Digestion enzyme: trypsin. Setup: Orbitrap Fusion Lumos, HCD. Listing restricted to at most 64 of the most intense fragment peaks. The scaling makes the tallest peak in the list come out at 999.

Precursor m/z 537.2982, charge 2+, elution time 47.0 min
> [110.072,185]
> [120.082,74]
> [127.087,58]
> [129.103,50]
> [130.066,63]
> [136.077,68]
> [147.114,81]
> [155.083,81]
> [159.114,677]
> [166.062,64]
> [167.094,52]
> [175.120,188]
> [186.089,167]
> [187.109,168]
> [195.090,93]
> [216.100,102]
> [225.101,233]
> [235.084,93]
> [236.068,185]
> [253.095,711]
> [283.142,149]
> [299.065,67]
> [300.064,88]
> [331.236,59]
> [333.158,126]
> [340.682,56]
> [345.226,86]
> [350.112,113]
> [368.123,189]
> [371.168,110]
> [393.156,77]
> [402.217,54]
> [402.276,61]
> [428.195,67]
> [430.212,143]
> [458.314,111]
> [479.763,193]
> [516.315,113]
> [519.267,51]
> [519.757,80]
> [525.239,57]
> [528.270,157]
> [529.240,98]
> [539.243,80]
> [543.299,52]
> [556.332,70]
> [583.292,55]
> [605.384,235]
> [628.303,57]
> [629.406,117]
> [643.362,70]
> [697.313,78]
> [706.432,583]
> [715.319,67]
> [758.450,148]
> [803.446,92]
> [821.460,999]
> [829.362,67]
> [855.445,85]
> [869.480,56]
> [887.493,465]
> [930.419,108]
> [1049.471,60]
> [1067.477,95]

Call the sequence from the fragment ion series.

The precursor has m/z 537.2982 and charge 2+, which gives a neutral mass of 1072.582 Da.

y-ion series, C-terminus onward, starting at 19.018 (water plus a proton):
y1 147.114: +128.096 = K
y3 331.236: +184.122 = possibly A + L/I (order not shown)
y4 402.276: +71.040 = A
y5 516.315: +114.039 = N
y6 629.406: +113.091 = L/I
y7 758.450: +129.044 = E
y8 887.493: +129.043 = E
MH+ exceeds the last y ion by 186.10, corresponding to possibly W, or S + V (order not shown)

What the steps support is <186.10>EELNA<184.122>K; they leave the rest open. L = Leu or Ile.

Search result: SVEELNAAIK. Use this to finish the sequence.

SV accounts for the 186.10 gap (calc. 186.100).
AI accounts for the 184.122 gap (calc. 184.121).
The peptide's calculated mass is 1072.576 Da.

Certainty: 0.99
Matched peaks: 129.10 [y1-18]; 147.11 [y1]; 159.11 [a2]; 187.11 [b2]; 331.24 [y3]; 402.28 [y4]; 516.32 [y5]; 629.41 [y6]; 758.45 [y7]; 869.48 [y8-18]; 887.49 [y8]
Probable second peptide in the scan: DHDTFLAVR (2+), giving 175.12 [y1]; 253.10 [b2]; 345.23 [y3]; 368.12 [b3]; 458.31 [y4]; 605.38 [y5]; 706.43 [y6]; 821.46 [y7]